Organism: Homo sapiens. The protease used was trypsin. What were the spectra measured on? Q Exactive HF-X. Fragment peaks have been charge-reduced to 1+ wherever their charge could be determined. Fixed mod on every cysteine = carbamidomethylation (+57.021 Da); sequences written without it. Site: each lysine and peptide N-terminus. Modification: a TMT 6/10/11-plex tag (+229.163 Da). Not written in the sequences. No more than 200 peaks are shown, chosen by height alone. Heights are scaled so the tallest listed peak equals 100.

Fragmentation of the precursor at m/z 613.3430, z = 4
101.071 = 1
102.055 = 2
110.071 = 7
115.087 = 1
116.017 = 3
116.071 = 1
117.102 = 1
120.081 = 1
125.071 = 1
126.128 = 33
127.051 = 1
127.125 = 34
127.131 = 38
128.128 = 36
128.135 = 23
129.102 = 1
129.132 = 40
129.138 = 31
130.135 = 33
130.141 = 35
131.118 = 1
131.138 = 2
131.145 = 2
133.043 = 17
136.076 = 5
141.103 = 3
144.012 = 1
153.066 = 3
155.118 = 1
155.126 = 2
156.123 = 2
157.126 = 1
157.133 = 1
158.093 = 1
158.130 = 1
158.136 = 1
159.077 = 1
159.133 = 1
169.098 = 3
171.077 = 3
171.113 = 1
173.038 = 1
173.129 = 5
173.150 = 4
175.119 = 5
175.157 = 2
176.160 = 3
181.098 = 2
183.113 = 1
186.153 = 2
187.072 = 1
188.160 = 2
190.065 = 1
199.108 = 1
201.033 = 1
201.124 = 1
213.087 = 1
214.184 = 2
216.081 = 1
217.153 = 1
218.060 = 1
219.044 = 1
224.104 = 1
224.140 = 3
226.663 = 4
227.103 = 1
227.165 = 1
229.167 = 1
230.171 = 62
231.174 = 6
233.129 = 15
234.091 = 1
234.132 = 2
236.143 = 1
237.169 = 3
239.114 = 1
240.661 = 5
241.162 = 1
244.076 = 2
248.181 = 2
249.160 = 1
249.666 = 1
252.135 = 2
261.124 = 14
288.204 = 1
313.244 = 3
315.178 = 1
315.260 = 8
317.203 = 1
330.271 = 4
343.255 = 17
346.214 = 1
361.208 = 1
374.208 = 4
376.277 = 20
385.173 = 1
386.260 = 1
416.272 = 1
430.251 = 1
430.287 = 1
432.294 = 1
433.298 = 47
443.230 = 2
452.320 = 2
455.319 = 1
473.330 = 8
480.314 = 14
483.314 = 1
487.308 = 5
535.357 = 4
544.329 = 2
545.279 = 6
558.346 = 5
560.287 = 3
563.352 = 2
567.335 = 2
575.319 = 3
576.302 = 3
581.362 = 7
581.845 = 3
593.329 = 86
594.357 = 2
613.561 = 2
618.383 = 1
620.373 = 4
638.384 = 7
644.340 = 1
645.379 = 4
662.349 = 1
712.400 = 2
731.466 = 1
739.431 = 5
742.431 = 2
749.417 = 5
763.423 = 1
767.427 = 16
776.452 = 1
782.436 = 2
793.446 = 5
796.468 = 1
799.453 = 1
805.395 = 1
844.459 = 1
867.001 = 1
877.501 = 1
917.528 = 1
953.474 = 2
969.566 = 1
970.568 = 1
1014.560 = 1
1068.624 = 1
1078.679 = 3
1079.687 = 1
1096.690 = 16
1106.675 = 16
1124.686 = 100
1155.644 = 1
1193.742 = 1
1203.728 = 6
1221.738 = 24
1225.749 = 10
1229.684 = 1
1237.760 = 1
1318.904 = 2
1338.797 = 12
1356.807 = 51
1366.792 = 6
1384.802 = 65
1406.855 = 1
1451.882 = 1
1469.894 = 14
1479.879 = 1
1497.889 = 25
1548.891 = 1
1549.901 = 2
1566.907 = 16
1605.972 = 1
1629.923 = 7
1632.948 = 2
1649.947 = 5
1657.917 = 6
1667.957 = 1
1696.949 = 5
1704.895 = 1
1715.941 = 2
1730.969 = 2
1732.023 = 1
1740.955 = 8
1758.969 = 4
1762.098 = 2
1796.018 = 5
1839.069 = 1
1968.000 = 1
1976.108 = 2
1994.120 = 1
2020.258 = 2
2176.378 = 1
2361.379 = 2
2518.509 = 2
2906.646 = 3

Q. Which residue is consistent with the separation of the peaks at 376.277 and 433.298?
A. The gap equals 57.021 and corresponds to glycine (G), which has a residue mass of 57.021.

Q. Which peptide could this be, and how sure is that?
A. IHTGEKPYLCTVCGK
ID confidence: almost certain

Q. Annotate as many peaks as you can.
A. [(376.277, "y1"), (433.298, "y2"), (217.153, "y2++"), (593.329, "y3"), (793.446, "y5"), (953.474, "y6"), (343.255, "b1"), (480.314, "b2"), (240.661, "b2++"), (581.362, "b3"), (638.384, "b4"), (767.427, "b5"), (1124.686, "b6"), (1221.738, "b7"), (1384.802, "b8"), (1497.889, "b9"), (1657.917, "b10"), (1758.969, "b11"), (416.272, "y2-NH3"), (575.319, "y3-H2O"), (576.302, "y3-NH3"), (563.352, "b3-H2O"), (620.373, "b4-H2O"), (749.417, "b5-H2O"), (1106.675, "b6-H2O"), (1203.728, "b7-H2O"), (1366.792, "b8-H2O"), (1479.879, "b9-H2O"), (1740.955, "b11-H2O"), (315.260, "a1"), (452.320, "a2"), (739.431, "a5"), (1096.690, "a6"), (1193.742, "a7"), (1356.807, "a8"), (1469.894, "a9"), (1629.923, "a10"), (1730.969, "a11"), (159.077, "TG internal"), (173.129, "TV-CO internal"), (183.113, "TV-H2O internal"), (187.072, "GE internal"), (190.065, "CG-CO internal"), (201.124, "TV internal"), (218.060, "CG internal"), (233.129, "PY-CO internal"), (239.114, "HT internal"), (261.124, "PY internal"), (374.208, "PYL internal"), (455.319, "KP internal"), (487.308, "EK internal"), (544.329, "GEK internal"), (618.383, "KPY internal"), (645.379, "TGEK internal"), (731.466, "KPYL internal"), (102.055, "Imm-E"), (110.071, "Imm-H"), (133.043, "Imm-C(cam)"), (136.076, "Imm-Y"), (230.171, "cleaved tag"), (126.128, "reporter ion"), (127.125, "reporter ion"), (127.131, "reporter ion"), (128.128, "reporter ion"), (128.135, "reporter ion"), (129.132, "reporter ion"), (129.138, "reporter ion"), (130.135, "reporter ion"), (130.141, "reporter ion"), (131.138, "reporter ion"), (131.145, "reporter ion"), (231.174, "cleaved tag isotope"), (234.132, "PY-CO internal isotope"), (241.162, "b2++ isotope")]

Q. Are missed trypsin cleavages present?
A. Missed cleavages: none.

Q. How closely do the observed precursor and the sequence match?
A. We calculate m/z 613.3430, so the error is 0.0 ppm.